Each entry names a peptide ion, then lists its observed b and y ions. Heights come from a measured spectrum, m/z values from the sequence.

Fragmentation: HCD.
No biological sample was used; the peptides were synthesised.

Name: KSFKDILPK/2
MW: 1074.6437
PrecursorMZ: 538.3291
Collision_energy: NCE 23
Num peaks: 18
147.11 6 y1
216.13 7 b2
244.17 100 y2
357.25 6 y3
363.20 2 b3
430.77 2 y7++
465.28 16 b8++
470.33 32 y4
474.28 42 y8++
491.30 7 b4
585.36 10 y5
606.32 24 b5
713.46 6 y6
719.41 6 b6
832.49 83 b7
860.52 16 y7
929.55 5 b8
947.56 61 y8

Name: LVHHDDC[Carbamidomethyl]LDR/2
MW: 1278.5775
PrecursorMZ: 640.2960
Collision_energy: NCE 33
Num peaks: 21
175.12 18 y1
213.16 2 b2
290.15 1 y2
350.22 27 b3
403.23 1 y3
465.69 33 y7++
487.28 2 b4
534.22 100 y8++
553.24 1 b9++
563.26 12 y4
583.75 10 y9++
602.30 2 b5
678.29 11 y5
717.33 3 b6
793.31 29 y6
877.36 1 b7
930.37 48 y7
990.45 1 b8
1067.43 10 y8
1105.47 3 b9
1166.50 1 y9

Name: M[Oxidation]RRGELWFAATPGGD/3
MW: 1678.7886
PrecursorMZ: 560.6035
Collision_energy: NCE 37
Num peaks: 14
134.04 35 y1
191.07 19 y2
248.09 13 y3
323.66 6 b5++
345.14 100 y4
380.20 2 b6++
446.19 5 y5
460.24 1 b3
473.24 9 b7++
546.77 24 b8++
582.29 49 b9++
617.81 42 b10++
668.33 17 b11++
745.37 2 b13++

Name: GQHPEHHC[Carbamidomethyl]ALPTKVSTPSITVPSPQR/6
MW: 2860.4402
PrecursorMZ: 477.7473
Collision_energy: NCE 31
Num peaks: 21
175.12 19 y1
186.09 6 b2
200.62 19 y3++
244.13 3 y4++
292.66 40 y5++
303.18 15 y2
323.15 23 b3
400.23 100 y3
412.18 12 b7++
487.26 25 y4
492.20 16 b8++
527.72 31 b9++
594.29 9 b16+++
655.65 14 b18+++
683.31 7 b12++
686.30 14 b6
747.36 5 b13++
784.43 6 y7
823.36 5 b7
982.97 4 b18++
1167.51 8 b10

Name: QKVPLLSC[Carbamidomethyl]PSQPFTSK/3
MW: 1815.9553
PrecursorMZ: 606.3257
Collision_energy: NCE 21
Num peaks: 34
147.11 3 y1
234.14 4 y2
257.16 1 b2
283.69 1 b5++
290.16 3 y5++
335.19 4 y3
340.23 7 b6++
356.23 6 b3
383.74 7 b7++
446.23 67 y8++
463.76 31 b8++
482.26 2 y4
512.29 2 b9++
526.25 28 y9++
555.80 4 b10++
566.37 5 b5
569.76 13 y10++
579.31 25 y5
619.83 9 b11++
626.31 4 y11++
668.36 1 b12++
679.45 10 b6
707.37 4 y6
731.37 9 y13++
766.48 8 b7
780.91 3 y14++
792.42 4 b14++
794.40 8 y7
835.93 1 b15++
891.46 100 y8
926.51 13 b8
1051.49 7 y9
1138.52 6 y10
1238.66 1 b11

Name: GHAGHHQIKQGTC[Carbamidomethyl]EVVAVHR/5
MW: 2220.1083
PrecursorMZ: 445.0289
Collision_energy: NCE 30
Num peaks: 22
156.59 9 y2++
175.12 22 y1
195.09 28 b2
206.13 9 y3++
241.65 12 y4++
266.12 7 b3
291.18 10 y5++
312.18 57 y2
363.16 9 b7++
411.25 46 y3
419.71 5 b8++
460.21 18 b5
471.56 8 b13+++
482.28 100 y4
485.25 7 y8++
514.57 34 b14+++
547.60 17 b15+++
581.35 33 y5
680.42 7 y6
706.83 8 b13++
771.35 25 b14++
820.89 8 b15++

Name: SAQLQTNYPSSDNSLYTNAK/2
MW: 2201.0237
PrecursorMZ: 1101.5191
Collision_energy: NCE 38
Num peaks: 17
147.11 9 y1
159.08 36 b2
218.15 18 y2
287.14 100 b3
332.19 26 y3
400.22 29 b4
433.24 52 y4
596.30 48 y5
709.39 11 y6
796.42 13 y7
906.43 4 b8
910.46 14 y8
1025.49 7 y9
1112.52 4 y10
1199.55 3 y11
1296.61 36 y12
1459.67 5 y13

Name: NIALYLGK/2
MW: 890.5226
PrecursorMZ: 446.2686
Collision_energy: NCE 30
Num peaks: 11
147.11 10 y1
204.13 29 y2
228.13 26 b2
297.19 1 y5++
299.17 9 b3
317.22 37 y3
412.26 1 b4
480.28 29 y4
593.37 23 y5
664.40 100 y6
777.49 3 y7

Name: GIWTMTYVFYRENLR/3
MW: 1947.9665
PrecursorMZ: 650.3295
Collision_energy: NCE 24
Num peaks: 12
171.11 12 b2
175.12 2 y1
357.19 8 b3
425.73 1 y6++
458.24 8 b4
499.26 5 y7++
548.80 4 y8++
630.33 13 y9++
680.85 42 y10++
746.37 70 y11++
796.90 89 y12++
889.94 100 y13++

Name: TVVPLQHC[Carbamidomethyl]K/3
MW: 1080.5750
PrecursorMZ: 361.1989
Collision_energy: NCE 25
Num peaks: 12
147.11 3 y1
201.12 20 b2
300.19 1 b3
307.14 6 y2
343.18 3 y5++
391.70 100 y6++
441.24 46 y7++
444.20 8 y3
490.77 1 y8++
572.26 9 y4
685.35 14 y5
782.40 20 y6